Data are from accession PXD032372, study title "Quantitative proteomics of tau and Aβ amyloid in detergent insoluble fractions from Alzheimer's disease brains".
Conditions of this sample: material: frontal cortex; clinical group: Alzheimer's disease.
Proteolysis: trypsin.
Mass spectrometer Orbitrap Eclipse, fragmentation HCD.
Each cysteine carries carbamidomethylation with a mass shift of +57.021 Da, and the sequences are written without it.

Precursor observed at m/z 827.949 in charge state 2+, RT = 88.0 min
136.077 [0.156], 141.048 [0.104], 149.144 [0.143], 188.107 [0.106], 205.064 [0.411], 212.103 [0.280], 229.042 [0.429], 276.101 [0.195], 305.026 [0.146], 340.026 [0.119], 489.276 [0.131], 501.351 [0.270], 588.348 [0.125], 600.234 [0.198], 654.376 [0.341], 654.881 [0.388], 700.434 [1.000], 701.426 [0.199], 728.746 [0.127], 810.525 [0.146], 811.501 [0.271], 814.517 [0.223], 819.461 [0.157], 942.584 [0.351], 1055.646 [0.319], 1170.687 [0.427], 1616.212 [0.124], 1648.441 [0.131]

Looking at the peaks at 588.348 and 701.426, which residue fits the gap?
Peak-to-peak difference 113.078; matches leucine or isoleucine (L/I), residue mass 113.084.

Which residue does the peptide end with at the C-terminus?
R, that is, arginine.

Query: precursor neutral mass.
(m/z − 1.00728) × 2 = 1653.883 Da.

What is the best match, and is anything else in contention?
AFEHDLQLLVSQVR, probability 99%

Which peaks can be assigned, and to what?
489.276 [y4], 588.348 [y5], 600.234 [b5], 654.376 [y11++], 654.881 [y11++ isotope], 701.426 [y6], 814.517 [y7], 942.584 [y8], 1055.646 [y9], 1170.687 [y10]

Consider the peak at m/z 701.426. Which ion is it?
m/z: 701.426 | Ion: y6 | Description: the last 6 residues (LVSQVR), charge 1+

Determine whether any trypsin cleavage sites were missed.
No missed cleavages.

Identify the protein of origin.
Spectrin beta chain, non-erythrocytic 4 (SPTBN4, Q9H254), residues 1879 to 1892.

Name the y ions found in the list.
y4, y5, y6, y7, y8, y9, y10 and y11.